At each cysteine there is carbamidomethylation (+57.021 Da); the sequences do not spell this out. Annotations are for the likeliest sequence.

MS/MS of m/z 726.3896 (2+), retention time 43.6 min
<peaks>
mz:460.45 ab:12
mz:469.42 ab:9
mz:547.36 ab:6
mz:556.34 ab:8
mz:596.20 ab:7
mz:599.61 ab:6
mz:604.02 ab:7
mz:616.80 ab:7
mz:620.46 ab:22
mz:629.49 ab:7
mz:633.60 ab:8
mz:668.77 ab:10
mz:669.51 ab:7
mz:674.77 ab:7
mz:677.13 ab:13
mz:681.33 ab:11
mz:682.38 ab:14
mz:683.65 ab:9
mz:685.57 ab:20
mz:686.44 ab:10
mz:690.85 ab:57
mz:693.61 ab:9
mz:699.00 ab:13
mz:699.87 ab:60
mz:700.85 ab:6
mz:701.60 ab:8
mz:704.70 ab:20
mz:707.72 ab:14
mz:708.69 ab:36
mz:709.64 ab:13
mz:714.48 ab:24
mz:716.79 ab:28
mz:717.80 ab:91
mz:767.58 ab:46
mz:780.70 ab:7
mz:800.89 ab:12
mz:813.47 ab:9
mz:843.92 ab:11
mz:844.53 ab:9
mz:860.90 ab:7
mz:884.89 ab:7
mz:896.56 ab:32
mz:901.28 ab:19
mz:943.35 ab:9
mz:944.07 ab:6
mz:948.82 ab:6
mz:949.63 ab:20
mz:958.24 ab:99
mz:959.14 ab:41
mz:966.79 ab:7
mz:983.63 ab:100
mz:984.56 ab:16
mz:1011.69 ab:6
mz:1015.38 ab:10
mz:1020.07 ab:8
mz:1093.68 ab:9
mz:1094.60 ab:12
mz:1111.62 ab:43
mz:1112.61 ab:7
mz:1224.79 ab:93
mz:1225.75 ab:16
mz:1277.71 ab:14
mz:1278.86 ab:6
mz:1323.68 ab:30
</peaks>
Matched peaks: 460.45 y4, 620.46 y5 +C, 767.58 y6 +F, 896.56 y7 +E, 983.63 y8 +S, 1111.62 y9 +Q, 1224.79 y10 +L, 1323.68 y11 +V, 469.42 b4, 685.57 b6 +SE, 1093.68 b9 +FCT, 1277.71 b11 +AI, 1094.60 y9-NH3, 604.02 y10-H2O++, 717.80 prec-H2O++, 686.44 b6 isotope, 984.56 y8 isotope, 1112.61 y9 isotope, 1225.75 y10 isotope, 1278.86 b11 isotope
Assignment: KVLQSEFCTAIR
Conf.: 99%
Modifications: only the fixed ones
Precursor mass error: +3.0 ppm
Share of listed intensity explained: 46%
Bond coverage: 10 of 11
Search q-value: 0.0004
Protein match: Protein lin-7 homolog A (Lin7a, Q8JZS0)
Residues: 55-66
Organism: Mus musculus
Order not shown by the fragments: A10-I11

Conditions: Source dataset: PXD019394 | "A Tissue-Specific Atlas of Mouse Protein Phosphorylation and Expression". Organism(s): Mus musculus. Proteins were proteolysed with trypsin. Acquisition: CID on LTQ Orbitrap. The fragment scans are low resolution (about ±0.5 m/z).